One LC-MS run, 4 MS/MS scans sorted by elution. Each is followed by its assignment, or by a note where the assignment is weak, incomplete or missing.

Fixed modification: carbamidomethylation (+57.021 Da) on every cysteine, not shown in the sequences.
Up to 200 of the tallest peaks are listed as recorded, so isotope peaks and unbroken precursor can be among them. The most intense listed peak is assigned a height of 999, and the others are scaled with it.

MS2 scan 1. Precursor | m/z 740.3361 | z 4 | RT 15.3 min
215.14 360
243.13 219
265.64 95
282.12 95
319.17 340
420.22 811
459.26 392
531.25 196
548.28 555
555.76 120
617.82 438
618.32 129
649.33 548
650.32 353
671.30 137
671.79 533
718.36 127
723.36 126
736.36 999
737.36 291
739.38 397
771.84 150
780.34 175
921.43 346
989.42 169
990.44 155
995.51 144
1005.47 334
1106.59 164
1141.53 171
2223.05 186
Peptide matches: {"LETTHGQ[Deamidated]TGDTTRHGHSGYGQSTQTGSR": 0.80, "LETTHGQTGDTTRHGHSGYGQSTQTGSR at M+1": 0.10}
A deamidated peptide is hard to tell from a heavier isotope of the unmodified one.
Protein: Filaggrin-2 (FLG2, Q5D862)
Location: 2294-2321
Protein's organism: Homo sapiens
Measured neutral mass: 2957.315 Da
Matched peaks (first sequence): a2 (215.14); b2 (243.13); y5-18^2 (265.64); GHS internal (282.12); y3 (319.17); y4 (420.22); y5-17 (531.25); y5 (548.28); y6 (649.33); y7-18 (718.36); y7 (736.36); y7 iso1 (737.36); y15-17^2 (771.84); y15^2 (780.34); y9 (921.43); y11 (1141.53)

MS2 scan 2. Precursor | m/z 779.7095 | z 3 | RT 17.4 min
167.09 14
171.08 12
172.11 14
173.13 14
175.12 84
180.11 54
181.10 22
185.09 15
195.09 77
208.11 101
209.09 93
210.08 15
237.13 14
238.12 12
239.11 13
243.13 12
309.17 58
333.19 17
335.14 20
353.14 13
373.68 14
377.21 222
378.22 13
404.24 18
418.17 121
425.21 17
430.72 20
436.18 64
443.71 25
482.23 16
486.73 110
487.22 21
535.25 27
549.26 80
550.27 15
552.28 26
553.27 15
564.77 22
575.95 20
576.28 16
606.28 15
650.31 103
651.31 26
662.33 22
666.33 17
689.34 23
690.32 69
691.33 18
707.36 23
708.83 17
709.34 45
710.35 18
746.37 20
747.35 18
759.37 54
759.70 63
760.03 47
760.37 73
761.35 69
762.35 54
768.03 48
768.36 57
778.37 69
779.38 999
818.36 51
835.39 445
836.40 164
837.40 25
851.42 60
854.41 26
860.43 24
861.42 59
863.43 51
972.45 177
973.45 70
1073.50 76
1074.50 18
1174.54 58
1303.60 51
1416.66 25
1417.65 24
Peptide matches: {"Q[Deamidated]PGSTVHGRLETTHGQTGDTTR": 0.70, "QPGSTVHGRLETTHGQTGDTTR at M+1": 0.20}
A deamidated peptide is hard to tell from a heavier isotope of the unmodified one.
Protein: Filaggrin-2 (FLG2, Q5D862)
Location: 2285-2306
Protein's organism: Homo sapiens
Measured neutral mass: 2336.107 Da
Matched peaks (first sequence): HG-28 internal (167.09); y1 (175.12); HG internal (195.09); b2-18 (209.09); VH internal (237.13); TH internal (239.11); LE internal (243.13); b4-18 (353.14); y3 (377.21); y3 iso1 (378.22); STVH internal (425.21); y9^2 (486.73); y9^2 iso1 (487.22); y5 (549.26); y5 iso1 (550.27); b6-18 (553.27); y6 (650.31); b7-18 (690.32); b7-18 iso1 (691.33); y13^2 (708.83); y8-17 (818.36); y8 (835.39); y8 iso1 (836.40); y8 iso2 (837.40); y9 (972.45); y9 iso1 (973.45); y10 (1073.50); y10 iso1 (1074.50); y11 (1174.54); y12 (1303.60); y13 (1416.66)

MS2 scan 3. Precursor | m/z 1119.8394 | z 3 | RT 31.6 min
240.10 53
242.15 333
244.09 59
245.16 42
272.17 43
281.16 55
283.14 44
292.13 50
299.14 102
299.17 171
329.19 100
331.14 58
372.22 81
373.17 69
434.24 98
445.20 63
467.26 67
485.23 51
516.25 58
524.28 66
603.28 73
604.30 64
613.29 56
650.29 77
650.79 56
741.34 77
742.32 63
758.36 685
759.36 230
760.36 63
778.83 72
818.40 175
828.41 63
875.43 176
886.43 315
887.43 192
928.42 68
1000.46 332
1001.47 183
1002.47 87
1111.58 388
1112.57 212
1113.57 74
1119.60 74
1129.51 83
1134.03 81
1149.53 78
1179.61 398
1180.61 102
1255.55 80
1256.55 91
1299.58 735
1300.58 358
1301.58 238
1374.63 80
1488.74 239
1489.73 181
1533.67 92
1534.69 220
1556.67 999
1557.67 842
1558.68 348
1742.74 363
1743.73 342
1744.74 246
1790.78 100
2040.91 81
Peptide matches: {"GFSGLDGAKGDAGP[Oxidation]AGP[Oxidation]KGEP[Oxidation]GSP[Oxidation]GENGAP[Oxidation]GQMGPR": 0.35}
Measured neutral mass: 3356.496 Da
Matched peaks: P[Oxidation]K internal (242.15); EN internal (244.09); y2 (272.17); b3 (292.13); P[Oxidation]GQ internal (299.14); GP[Oxidation]K internal (299.17); y3 (329.19); b4-18 (331.14); SGLD internal (373.17); y13^2 (650.29); y13^2 iso1 (650.79); y7-17 (741.34); y7 (758.36); y7 iso1 (759.36); y7 iso2 (760.36); y16^2 (778.83); y9 (886.43); y9 iso1 (887.43); y10 (1000.46); y10 iso1 (1001.47); y10 iso2 (1002.47); y11 (1129.51); b28-17^2 (1256.55); y13 (1299.58); y13 iso1 (1300.58); y13 iso2 (1301.58); b16 (1374.63); y33^2 (1533.67); b34-18^2 (1534.69); y16 (1556.67); y16 iso1 (1557.67); y16 iso2 (1558.68); y18 (1742.74); y18 iso1 (1743.73); y18 iso2 (1744.74); y21 (2040.91)

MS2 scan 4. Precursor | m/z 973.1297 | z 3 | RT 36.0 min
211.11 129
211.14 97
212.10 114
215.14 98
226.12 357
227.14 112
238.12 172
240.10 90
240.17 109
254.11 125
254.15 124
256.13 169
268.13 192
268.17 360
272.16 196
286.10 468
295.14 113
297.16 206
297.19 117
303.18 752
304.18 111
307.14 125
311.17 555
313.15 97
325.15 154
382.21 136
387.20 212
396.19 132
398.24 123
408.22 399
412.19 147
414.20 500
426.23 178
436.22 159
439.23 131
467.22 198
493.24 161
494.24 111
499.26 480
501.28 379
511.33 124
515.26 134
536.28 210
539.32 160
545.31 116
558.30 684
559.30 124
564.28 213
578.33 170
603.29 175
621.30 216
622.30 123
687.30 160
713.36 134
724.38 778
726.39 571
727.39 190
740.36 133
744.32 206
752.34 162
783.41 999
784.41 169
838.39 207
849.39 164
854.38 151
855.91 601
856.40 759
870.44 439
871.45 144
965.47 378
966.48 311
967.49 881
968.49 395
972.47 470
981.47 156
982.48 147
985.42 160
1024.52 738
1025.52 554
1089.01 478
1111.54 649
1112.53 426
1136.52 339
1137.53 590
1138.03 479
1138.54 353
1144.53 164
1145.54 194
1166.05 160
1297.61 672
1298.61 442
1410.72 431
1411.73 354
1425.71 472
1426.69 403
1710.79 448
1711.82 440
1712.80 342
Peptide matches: no peptide assigned
Measured neutral mass: 2916.367 Da

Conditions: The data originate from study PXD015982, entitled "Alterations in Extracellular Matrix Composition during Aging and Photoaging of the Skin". Sample source (organism): Homo sapiens. The peptides come from proteins digested with trypsin. The mass spectrometer was LTQ Orbitrap Velos.